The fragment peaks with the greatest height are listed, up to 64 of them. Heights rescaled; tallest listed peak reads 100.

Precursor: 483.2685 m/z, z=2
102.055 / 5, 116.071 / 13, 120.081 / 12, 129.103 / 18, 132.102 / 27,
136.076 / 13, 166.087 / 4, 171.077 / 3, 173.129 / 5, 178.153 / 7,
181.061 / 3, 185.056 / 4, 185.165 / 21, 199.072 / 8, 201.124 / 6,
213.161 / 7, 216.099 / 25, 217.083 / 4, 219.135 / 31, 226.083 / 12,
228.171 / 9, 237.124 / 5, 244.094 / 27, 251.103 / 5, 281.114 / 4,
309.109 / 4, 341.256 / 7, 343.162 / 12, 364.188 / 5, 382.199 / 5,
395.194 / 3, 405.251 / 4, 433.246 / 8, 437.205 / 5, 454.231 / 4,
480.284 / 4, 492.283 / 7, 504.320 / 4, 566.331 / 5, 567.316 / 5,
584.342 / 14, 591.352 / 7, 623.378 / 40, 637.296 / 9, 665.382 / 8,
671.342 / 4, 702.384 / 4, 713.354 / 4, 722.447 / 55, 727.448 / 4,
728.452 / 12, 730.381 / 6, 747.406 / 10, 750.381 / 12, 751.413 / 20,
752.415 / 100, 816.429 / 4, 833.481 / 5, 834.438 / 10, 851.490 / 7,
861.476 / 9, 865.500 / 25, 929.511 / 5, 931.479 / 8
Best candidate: NEVKIYSL
Match confidence: 99%
Other candidates: n/a
Mods: none | Calculated monoisotopic mass: 964.5229 Da | Precursor error: -0.5 ppm | Bond coverage: 6 of 7 | Protein match: Nucleolar protein 10 (NOL10, Q9BSC4) | Protein's organism: Homo sapiens
Fragment matches:
102.055 / 5 [imm. E], 116.071 / 13 [none], 120.081 / 12 [none], 129.103 / 18 [none], 132.102 / 27 [y1],
136.076 / 13 [imm. Y], 166.087 / 4 [none], 171.077 / 3 [none], 173.129 / 5 [none], 178.153 / 7 [none],
181.061 / 3 [none], 185.056 / 4 [none], 185.165 / 21 [none], 199.072 / 8 [none], 201.124 / 6 [y2-H2O],
213.161 / 7 [none], 216.099 / 25 [a2], 217.083 / 4 [none], 219.135 / 31 [y2], 226.083 / 12 [b2-H2O],
228.171 / 9 [internal-VK], 237.124 / 5 [none], 244.094 / 27 [b2], 251.103 / 5 [internal-YS], 281.114 / 4 [none],
309.109 / 4 [none], 341.256 / 7 [internal-VKI], 343.162 / 12 [b3], 364.188 / 5 [y3-H2O], 382.199 / 5 [y3],
395.194 / 3 [none], 405.251 / 4 [internal-KIY], 433.246 / 8 [none], 437.205 / 5 [none], 454.231 / 4 [b4-NH3],
480.284 / 4 [none], 492.283 / 7 [internal-KIYS], 504.320 / 4 [internal-VKIY], 566.331 / 5 [b5-H2O], 567.316 / 5 [b5-NH3],
584.342 / 14 [b5], 591.352 / 7 [none], 623.378 / 40 [y5], 637.296 / 9 [none], 665.382 / 8 [none],
671.342 / 4 [none], 702.384 / 4 [none], 713.354 / 4 [none], 722.447 / 55 [y6], 727.448 / 4 [none],
728.452 / 12 [none], 730.381 / 6 [b6-NH3], 747.406 / 10 [b6], 750.381 / 12 [none], 751.413 / 20 [none],
752.415 / 100 [none], 816.429 / 4 [b7-H2O], 833.481 / 5 [y7-H2O], 834.438 / 10 [b7], 851.490 / 7 [y7],
861.476 / 9 [none], 865.500 / 25 [none], 929.511 / 5 [none], 931.479 / 8 [none]

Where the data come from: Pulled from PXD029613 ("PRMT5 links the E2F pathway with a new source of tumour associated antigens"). The analysed material came from Homo sapiens. HLA class I complexes immunoprecipitated with W6/32 antibody, eluted with acetic acid, peptides separated on ProSwift RP-1S into two pooled fractions (even/odd), label-free, Orbitrap Fusion Lumos. Recorded for this sample: strain: HCT116; material: colon cancer cells. The samples were not digested with a protease. Data acquired on Orbitrap Fusion Lumos.